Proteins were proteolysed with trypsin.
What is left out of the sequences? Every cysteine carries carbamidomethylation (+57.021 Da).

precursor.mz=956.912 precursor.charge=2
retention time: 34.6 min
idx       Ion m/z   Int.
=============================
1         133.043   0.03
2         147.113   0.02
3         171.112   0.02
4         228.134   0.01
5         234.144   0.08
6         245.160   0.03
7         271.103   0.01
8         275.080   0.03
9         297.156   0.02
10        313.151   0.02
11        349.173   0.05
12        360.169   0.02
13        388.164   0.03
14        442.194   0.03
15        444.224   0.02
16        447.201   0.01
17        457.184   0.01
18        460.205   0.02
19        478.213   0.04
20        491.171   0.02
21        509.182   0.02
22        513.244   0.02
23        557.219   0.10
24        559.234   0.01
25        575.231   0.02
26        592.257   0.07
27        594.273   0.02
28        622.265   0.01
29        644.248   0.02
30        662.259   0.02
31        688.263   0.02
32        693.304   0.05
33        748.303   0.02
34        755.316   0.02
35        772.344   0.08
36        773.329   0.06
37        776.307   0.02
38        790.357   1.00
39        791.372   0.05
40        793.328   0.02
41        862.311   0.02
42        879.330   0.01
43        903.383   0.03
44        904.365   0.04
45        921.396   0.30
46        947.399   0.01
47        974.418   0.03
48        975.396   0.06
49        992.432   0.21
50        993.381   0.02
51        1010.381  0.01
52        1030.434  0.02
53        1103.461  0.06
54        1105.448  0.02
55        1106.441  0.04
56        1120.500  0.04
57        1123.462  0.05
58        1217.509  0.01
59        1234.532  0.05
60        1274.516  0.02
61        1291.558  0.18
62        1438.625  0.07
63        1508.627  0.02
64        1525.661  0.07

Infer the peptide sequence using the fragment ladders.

Given a precursor m/z of 956.912 and a charge of 2+, the neutral mass equals 1911.809 Da.

y-ion ladder, read starting at the C-terminus, from H2O plus a proton (19.018):
y1 147.113: +128.095 = K
y2 234.144: +87.031 = S
y3 349.173: +115.029 = D
y4 478.213: +129.040 = E
y5 592.257: +114.044 = N
y6 693.304: +101.047 = T
y7 790.357: +97.053 = P
y? 1120.500: +330.143 = residues left unassigned
y? 1234.532: +114.032 = N
y? 1291.558: +57.026 = G
y? 1438.625: +147.067 = F
y? 1525.661: +87.036 = S
From the end of the y ladder to the whole peptide (MH+): 387.16 = residues left unassigned

b ladder, starting at 1.007 for a proton, read from the N-terminus:
b2 171.112: +170.105 = possibly A + V, or G + L/I (order not shown)
b3 228.134: +57.022 = G
b4 388.164: +160.030 = C(+57.02)
b6 622.265: +234.101 = possibly A + Y, or F + S, or H + P (order not shown)
b8 793.328: +171.063 = possibly G + N (order not shown)
b9 921.396: +128.068 = Q
b10 992.432: +71.036 = A
b11 1123.462: +131.030 = M

Together the steps give <gap 170.105>GCSFGNQAMPTNEDSK, with each open stretch written as its mass.

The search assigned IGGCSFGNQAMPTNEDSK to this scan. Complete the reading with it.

- IG: calculated 170.106, observed 170.105
Total: 1911.809 Da calculated, 1911.809 Da from the precursor.

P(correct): 99%
What each peak is: 147.113 is y1; 234.144 is y2; 349.173 is y3; 478.213 is y4; 592.257 is y5; 693.304 is y6; 790.357 is y7; 1120.500 is y10; 1234.532 is y11; 1291.558 is y12; 1438.625 is y13; 1525.661 is y14; 171.112 is b2; 228.134 is b3; 388.164 is b4; 622.265 is b6; 793.328 is b8; 921.396 is b9; 992.432 is b10; 1123.462 is b11; 460.205 is y4-H2O; 575.231 is y5-NH3; 772.344 is y7-H2O; 773.329 is y7-NH3; 1103.461 is y10-NH3; 1217.509 is y11-NH3; 1274.516 is y12-NH3; 1508.627 is y14-NH3; 457.184 is b5-H2O; 776.307 is b8-NH3; 903.383 is b9-H2O; 904.365 is b9-NH3; 974.418 is b10-H2O; 975.396 is b10-NH3; 1105.448 is b11-H2O; 1106.441 is b11-NH3; 360.169 is a4; 594.273 is a6; 275.080 is internal GGC; 313.151 is internal PTN; 442.194 is internal PTNE; 447.201 is internal FGNQ; 557.219 is internal PTNED; 644.248 is internal PTNEDS; 133.043 is immonium C(cam)